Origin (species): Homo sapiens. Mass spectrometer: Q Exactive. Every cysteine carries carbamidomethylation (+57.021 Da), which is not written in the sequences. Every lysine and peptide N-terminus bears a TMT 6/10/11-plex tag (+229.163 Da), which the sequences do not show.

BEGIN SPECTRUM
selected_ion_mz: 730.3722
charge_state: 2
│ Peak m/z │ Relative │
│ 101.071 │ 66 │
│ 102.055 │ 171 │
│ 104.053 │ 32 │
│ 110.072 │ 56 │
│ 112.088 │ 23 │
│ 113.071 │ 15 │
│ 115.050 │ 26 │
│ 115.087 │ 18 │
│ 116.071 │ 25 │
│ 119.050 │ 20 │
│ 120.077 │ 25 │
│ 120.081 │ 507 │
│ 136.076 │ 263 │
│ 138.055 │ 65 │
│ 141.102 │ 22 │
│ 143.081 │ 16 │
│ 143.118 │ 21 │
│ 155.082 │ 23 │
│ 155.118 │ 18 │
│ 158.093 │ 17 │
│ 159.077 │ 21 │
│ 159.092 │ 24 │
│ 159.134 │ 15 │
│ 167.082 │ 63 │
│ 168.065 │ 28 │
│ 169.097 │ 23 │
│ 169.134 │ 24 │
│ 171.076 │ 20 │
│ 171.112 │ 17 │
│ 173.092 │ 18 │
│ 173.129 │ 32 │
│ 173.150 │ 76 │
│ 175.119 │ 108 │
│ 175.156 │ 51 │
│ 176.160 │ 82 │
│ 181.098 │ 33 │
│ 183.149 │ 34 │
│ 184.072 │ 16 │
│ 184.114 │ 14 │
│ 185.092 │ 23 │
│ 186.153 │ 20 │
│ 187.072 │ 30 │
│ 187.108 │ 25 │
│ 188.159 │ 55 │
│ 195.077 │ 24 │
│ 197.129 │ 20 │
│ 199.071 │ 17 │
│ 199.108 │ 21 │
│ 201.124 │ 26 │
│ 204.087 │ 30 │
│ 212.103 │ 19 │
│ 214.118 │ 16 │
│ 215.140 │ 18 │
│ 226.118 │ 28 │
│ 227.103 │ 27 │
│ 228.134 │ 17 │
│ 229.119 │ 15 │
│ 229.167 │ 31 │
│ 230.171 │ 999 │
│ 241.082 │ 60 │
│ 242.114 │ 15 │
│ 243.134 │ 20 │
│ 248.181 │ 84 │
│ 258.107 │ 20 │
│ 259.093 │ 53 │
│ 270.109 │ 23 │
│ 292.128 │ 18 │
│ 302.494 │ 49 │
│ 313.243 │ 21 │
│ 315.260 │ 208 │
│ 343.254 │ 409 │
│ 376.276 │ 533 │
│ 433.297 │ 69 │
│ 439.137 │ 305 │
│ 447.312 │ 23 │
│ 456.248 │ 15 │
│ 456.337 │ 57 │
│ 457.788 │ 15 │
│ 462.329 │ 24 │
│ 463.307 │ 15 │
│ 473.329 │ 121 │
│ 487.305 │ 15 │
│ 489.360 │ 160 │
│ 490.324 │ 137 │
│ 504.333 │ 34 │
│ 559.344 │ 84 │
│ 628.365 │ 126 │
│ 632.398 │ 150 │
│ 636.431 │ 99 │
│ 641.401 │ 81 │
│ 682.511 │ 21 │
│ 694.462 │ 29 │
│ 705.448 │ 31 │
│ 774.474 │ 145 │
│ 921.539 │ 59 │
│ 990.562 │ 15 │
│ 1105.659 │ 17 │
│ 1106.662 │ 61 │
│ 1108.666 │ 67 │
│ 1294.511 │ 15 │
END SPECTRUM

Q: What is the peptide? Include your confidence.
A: LFS(ph)S(ph)FLK
Match confidence: near certain, 99%

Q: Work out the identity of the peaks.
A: 120.081 imm. F; 230.171 cleaved tag; 315.260 a1+; 343.254 b1+; 376.276 y1+; 462.329 a2+; 489.360 y2+; 490.324 b2+; 559.344 b3-H3PO4+; 636.431 y3+; 705.448 y4-H3PO4+

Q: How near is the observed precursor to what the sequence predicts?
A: That is an error of -2.2 ppm, since the calculated m/z is 730.3738.